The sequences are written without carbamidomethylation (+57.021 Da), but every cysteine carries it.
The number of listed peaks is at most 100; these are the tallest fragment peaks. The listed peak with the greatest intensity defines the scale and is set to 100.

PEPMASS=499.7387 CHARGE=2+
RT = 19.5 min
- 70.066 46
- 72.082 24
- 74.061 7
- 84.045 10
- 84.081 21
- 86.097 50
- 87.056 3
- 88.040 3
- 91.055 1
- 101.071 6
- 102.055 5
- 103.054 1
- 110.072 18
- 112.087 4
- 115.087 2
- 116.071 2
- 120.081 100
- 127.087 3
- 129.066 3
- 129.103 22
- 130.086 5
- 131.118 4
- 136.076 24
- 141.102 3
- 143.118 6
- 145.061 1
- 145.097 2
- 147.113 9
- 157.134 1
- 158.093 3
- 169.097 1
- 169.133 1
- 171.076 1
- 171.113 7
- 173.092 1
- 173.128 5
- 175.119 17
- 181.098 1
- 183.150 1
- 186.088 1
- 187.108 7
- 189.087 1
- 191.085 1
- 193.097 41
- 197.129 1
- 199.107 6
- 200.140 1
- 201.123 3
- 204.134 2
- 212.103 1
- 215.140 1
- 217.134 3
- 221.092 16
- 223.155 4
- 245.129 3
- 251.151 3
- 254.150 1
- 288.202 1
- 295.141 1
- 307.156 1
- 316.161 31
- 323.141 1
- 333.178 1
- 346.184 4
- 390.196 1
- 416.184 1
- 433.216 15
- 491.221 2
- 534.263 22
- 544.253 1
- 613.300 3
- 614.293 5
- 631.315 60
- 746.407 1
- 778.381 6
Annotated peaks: 70.07 (immonium P), 74.06 (immonium T), 87.06 (immonium N), 112.09 (immonium R-NH3), 120.08 (immonium F), 136.08 (immonium Y), 145.06 (SG internal), 158.09 (y1-NH3), 171.08 (TS-H2O internal), 171.11 (PT-CO internal), 175.12 (y1), 181.10 (PT-H2O internal), 189.09 (TS internal), 193.10 (a2), 199.11 (PT internal), 217.13 (FP-CO internal), 221.09 (b2), 245.13 (FP internal), 307.16 (y6-H2O^2), 316.16 (y6^2), 346.18 (y3), 416.18 (y4-NH3), 433.22 (y4), 491.22 (parent-NH3^2), 534.26 (y5), 613.30 (y6-H2O), 614.29 (y6-NH3), 631.32 (y6), 778.38 (y7)
Proposed peptide: GYFPTSGNR (prob. 99%)
Modifications: none | Molecular formula: C44H63N13O14 | Calculated monoisotopic mass: 997.4617 Da | Precursor error: +1.1 ppm | Share of listed intensity explained: 64% | Cleavages seen: 6 of 8 | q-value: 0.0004

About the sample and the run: Cleaved with trypsin. MS2 spectra: HCD, acquired on Q Exactive HF.